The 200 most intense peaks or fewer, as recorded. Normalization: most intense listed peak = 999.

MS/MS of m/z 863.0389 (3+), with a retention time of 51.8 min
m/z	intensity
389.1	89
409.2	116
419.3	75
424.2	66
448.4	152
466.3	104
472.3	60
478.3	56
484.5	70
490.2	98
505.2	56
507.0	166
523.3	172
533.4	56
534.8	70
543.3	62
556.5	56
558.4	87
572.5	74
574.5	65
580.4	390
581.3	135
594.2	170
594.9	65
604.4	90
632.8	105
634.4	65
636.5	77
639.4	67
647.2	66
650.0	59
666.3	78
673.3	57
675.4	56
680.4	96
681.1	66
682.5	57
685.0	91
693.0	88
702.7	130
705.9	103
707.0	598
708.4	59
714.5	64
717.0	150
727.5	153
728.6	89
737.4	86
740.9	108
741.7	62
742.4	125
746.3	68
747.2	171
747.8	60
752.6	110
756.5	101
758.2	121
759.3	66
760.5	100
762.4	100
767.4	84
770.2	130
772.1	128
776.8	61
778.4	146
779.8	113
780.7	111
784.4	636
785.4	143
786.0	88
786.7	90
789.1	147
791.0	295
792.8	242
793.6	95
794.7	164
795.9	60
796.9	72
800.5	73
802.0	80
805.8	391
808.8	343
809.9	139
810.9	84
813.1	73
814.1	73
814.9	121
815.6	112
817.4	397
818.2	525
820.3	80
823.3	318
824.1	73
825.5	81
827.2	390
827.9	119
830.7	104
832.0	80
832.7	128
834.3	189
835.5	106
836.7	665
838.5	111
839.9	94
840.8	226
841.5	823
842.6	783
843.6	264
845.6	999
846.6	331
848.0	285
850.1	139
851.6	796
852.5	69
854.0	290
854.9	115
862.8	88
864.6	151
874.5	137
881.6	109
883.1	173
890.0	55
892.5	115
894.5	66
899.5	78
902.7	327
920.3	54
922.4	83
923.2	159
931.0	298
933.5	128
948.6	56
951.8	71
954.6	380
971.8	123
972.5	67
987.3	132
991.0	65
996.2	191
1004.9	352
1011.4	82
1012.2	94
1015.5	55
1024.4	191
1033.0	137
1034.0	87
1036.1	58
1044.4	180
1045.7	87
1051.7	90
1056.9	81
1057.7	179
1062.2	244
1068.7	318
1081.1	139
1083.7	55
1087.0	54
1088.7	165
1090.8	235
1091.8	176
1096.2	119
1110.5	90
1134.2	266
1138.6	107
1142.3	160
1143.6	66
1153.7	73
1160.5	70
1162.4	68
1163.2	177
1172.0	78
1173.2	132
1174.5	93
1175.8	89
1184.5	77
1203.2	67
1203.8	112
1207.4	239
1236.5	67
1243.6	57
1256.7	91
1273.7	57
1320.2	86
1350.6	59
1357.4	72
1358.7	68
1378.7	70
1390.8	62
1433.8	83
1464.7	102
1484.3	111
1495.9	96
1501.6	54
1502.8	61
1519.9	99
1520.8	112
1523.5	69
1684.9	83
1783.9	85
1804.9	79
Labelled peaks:
  818.2 y7
  954.6 y17(2+)
  772.1 b13(2+)
  680.4 b5
  389.1 b3-H2O
  693.0 b11(2+)
  1045.7 y9
  1433.8 y13
  800.5 y7-H2O
  1236.5 y21(2+)
Top candidate: DKYSWTDEEDDASNLTADNLER (confidence 0.90)
Monoisotopic mass: 2586.0994 Da | Error: -1.7 ppm | Matched intensity: 6% | Bond coverage: 6 of 21 | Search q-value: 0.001 | Precursor neutral mass: 2586.095 Da | Order taken from the database: K2-W5, T6-E9, A12-S13, N14-L15, T16-R22

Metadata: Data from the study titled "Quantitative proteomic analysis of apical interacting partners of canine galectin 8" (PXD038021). Derived from Canis lupus familiaris. Sample details: treatment: GST-galectin 8 pull-down; extract: apical biotinylation and two-step affinity purification. Enzyme used for proteolysis: trypsin. Mass spectrometer LTQ Orbitrap Elite, fragmentation CID. The fragment scans are low resolution (about ±0.5 m/z).